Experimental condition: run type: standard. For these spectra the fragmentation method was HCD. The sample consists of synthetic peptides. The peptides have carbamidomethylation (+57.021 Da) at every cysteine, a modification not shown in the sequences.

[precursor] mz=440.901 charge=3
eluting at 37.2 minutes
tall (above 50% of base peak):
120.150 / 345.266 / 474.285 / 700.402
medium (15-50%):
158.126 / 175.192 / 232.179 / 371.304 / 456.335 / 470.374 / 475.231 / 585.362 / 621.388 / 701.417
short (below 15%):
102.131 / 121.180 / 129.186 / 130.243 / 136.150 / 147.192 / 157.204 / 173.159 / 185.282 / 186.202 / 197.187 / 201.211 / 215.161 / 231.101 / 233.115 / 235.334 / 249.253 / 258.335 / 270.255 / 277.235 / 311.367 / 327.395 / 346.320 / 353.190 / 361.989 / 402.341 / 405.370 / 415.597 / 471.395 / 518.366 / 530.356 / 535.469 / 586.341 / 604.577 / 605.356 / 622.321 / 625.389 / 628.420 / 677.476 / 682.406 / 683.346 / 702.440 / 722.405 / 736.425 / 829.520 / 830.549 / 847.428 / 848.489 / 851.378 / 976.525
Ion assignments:
b7+ 847.43
b6-NH3+ 683.35
y7+ 851.38
Proposed peptides:
* RLTVDDFEIGR (60%)